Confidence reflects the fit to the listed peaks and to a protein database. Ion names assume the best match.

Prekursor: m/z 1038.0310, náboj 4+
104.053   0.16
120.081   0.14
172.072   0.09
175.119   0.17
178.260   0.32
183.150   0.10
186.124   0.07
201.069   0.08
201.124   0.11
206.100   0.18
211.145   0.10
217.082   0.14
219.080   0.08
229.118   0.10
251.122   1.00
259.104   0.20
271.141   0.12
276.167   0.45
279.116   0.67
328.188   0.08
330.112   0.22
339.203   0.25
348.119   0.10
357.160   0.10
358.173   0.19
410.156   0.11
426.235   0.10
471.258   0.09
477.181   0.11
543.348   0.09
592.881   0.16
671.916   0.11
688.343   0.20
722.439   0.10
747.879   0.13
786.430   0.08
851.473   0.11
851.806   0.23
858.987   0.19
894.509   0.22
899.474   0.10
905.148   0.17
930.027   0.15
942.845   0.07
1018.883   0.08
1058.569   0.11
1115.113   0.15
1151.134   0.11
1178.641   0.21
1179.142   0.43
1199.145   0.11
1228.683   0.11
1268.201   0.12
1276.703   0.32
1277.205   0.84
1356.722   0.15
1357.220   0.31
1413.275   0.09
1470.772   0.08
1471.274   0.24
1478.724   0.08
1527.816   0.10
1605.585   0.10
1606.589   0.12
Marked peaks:
- 104.053: M immonium
- 120.081: F immonium
- 175.119: y1
- 251.122: a2
- 259.104: int. SGN
- 271.141: int. GNV
- 276.167: y2
- 279.116: b2
- 328.188: int. VID
- 357.160: int. C(cam)PV
- 358.173: int. SGNV
- 410.156: b3
- 688.343: y5
- 747.879: y12++
- 851.473: y20+++
- 851.806: y20+++ isotope
- 1178.641: y18++
- 1179.142: y18++ isotope
- 1268.201: y20-NH3++
- 1276.703: y20++
- 1277.205: y20++ isotope
- 1356.722: y21++
- 1357.220: y21++ isotope
- 1470.772: y23++
- 1471.274: y23++ isotope
Ranked matches:
1) MFMSELSGNVIDIC(cam)PVGALTSK(tmtpro)PYAFTARPWETR | fairly confident, 90%
Mods: carbamidomethylation on C14 and a TMTpro tag on K22; Chemical formula: C180[13C]7H291N45[15N]2O53S3; Monoisotopic mass: 4148.0858 Da; Backbone bonds with an ion: 10 of 33; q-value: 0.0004; From protein: NADH-ubiquinone oxidoreductase 75 kDa subunit, mitochondrial (Ndufs1, Q91VD9); Neutral mass: 4148.095 Da

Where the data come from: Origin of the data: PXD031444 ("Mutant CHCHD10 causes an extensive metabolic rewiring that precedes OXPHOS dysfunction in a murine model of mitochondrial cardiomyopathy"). The biological source of the sample is Mus musculus. Conditions of this sample: material: heart. The digestion used trypsin. Tandem mass spectra were obtained on Orbitrap Fusion Lumos by means of HCD fragmentation.